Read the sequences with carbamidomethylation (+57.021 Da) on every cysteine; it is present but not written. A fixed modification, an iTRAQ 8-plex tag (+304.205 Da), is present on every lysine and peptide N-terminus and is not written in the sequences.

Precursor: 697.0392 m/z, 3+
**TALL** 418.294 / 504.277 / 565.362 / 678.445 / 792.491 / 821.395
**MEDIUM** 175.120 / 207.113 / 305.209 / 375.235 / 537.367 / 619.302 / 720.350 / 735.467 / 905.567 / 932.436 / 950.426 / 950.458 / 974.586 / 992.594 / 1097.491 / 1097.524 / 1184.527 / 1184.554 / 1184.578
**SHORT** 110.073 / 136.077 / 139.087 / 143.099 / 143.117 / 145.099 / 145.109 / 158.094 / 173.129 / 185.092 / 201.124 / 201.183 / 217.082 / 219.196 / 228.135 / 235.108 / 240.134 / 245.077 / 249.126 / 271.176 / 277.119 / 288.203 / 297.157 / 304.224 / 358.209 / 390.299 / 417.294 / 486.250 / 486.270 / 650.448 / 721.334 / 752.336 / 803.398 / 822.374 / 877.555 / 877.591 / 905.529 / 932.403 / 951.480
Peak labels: y(1)-NH3 158.094, internal LS-CO 173.129, y(1) 175.120, internal LS 201.124, internal SF-CO 207.113, internal TD 217.082, internal IGG 228.135, internal SF 235.108, internal DE 245.077, y(2)-NH3 271.176, internal FE 277.119, y(2) 288.203, cleaved tag 305.209, y(3)-NH3 358.209, y(3) 375.235, a(1) 390.299, b(1) 418.294, y(4)-H2O 486.270, y(4) 504.277, a(2) 537.367, b(2) 565.362, y(5) 619.302, a(3) 650.448, b(3) 678.445, y(6) 720.350, b(4) 735.467, b(5) 792.491, y(7)-H2O 803.398, y(7) 821.395, b(6) 905.567, y(8)-H2O 932.436, b(7)-H2O 974.586, b(7) 992.594, y(9) 1097.524, y(10) 1184.554
Match: LFIGGLSFETTDESLR (confidence 99%)
Modifications: only the fixed ones | Chemical formula: C87[13C]7H149N22[15N]O30 | Precursor mass error: -4.2 ppm | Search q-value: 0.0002 | Precursor neutral mass: 2088.096 Da

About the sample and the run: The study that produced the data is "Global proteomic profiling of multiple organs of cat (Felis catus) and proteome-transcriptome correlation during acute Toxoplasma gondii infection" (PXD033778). The sample was obtained from Felis catus. Recorded for this sample: time: 7 days post-infection. Cleavage enzyme: trypsin. Instrument used: TripleTOF 5600.